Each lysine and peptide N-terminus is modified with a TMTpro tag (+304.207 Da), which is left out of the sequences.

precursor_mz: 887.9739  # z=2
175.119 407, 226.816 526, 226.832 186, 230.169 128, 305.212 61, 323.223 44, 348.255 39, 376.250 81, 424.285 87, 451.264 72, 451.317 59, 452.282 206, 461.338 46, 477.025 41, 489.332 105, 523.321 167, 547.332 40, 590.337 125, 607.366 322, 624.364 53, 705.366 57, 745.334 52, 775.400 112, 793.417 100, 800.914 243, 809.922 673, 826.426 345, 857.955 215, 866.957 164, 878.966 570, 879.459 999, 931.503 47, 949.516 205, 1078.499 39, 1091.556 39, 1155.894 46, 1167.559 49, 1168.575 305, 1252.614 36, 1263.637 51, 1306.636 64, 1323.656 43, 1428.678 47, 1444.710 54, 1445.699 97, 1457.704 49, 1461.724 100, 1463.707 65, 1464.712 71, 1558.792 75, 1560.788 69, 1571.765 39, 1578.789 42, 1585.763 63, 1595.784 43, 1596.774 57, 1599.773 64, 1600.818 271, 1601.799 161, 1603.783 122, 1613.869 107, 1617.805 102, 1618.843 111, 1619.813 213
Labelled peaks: 879.459 precursor-NH3^2; 878.966 precursor-H2O^2; 175.119 y1; 826.426 b5; 607.366 y4; 1168.575 b8; 1600.818 b11; 800.914 b11^2; 452.282 b1; 949.516 y7; 523.321 b2; 590.337 y4-NH3; 424.285 a1; 1306.636 y11-NH3; 305.212 tag ion; 705.366 y5-NH3; 1444.710 b10; 624.364 b3; 1263.637 b9-H2O; 931.503 y7-H2O; 1323.656 y11; 1252.614 y10
Top candidate: FATSDLNDLYRR, 99%
Chemical formula: C72[13C]7H124N20[15N]2O24; Calculated mass: 1773.9334 Da; Precursor mass error: -0.1 ppm; Source protein: DNA-directed RNA polymerase subunit beta' (rpoC, Q6MJ10); Taxon: Bdellovibrio bacteriovorus; Precursor neutral mass: 1773.933 Da; Residues the ladder does not order: S4-D5, L6-D8, L9-Y10

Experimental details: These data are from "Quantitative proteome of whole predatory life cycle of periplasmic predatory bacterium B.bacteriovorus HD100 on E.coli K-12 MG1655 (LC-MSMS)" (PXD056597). Material from Bdellovibrio bacteriovorus HD100 was analysed. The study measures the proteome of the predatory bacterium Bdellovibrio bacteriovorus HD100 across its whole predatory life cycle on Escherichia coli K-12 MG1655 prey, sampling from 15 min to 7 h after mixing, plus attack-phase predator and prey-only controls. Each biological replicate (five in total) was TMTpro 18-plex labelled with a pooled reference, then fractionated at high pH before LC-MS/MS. Recorded for this sample: strain: HD100 and K-12 MG1655; material: cell pellet; genotype: wild type; medium: Ca/HEPES buffer. Protease used: trypsin. Instrument used: Orbitrap Fusion Lumos.